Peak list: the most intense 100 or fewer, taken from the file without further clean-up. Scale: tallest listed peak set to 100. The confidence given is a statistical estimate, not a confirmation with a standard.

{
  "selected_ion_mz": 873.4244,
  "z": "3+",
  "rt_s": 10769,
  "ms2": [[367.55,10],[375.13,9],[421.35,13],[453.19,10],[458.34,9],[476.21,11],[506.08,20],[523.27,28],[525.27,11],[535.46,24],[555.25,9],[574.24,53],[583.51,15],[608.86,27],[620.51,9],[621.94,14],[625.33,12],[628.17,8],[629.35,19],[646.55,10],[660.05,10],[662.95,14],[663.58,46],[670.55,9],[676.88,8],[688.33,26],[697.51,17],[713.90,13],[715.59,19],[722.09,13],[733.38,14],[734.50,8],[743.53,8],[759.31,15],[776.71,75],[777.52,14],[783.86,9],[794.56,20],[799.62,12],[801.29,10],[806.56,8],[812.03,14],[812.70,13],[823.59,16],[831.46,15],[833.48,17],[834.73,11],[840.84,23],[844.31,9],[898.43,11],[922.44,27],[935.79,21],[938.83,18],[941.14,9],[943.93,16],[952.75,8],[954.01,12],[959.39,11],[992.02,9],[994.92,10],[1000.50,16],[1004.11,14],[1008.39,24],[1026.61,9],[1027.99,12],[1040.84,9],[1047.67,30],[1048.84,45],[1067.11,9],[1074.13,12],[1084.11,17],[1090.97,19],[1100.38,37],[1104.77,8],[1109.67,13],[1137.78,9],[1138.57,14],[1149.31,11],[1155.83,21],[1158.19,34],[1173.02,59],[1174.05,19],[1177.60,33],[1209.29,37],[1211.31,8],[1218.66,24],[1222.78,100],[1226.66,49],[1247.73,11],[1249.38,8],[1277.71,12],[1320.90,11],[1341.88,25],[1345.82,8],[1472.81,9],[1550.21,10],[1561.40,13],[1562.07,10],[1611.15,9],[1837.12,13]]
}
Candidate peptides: {"SC(cam)FQPLFQFADMQEIIQNFVR": "99%"}
Mods: carbamidomethylation on C2
Molecular formula: C119H176N30O33S2
Error: +2.1 ppm
Share of listed intensity explained: 39%
Backbone bonds with an ion: 15 of 20
Species: Bos taurus
Neutral mass: 2617.251 Da
Order not fixed by the main ion series: S1-Q4, F7-Q8, E14-I15
Peak labels: 421.35: y3, 535.46: y4, 663.58: y5, 776.71: y6, 574.24: y9(2+), 1277.71: y10, 1611.15: y13, 943.93: y15(2+), 1000.50: y16(2+), 1048.84: y17(2+), 523.27: b4, 620.51: b5, 733.38: b6, 1155.83: b9, 1226.66: b10, 1341.88: b11, 1472.81: b12, 801.29: b13(2+), 1173.02: b19(2+), 1222.78: b20(2+), 646.55: y5-17, 715.59: b6-18, 1137.78: b9-18, 734.50: b6 M+1, 777.52: y6 M+1

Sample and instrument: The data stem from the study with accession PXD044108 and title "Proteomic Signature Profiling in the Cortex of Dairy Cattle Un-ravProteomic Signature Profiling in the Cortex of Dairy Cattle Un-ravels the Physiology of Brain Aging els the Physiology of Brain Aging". Source organism: Bos taurus. Sample details: material: brain cortex; health: healthy; treatment: aged (16-24 years). Protein cleavage by trypsin. MS/MS on LTQ Orbitrap, fragmentation by CID. Fragment m/z values are accurate only to about 0.5.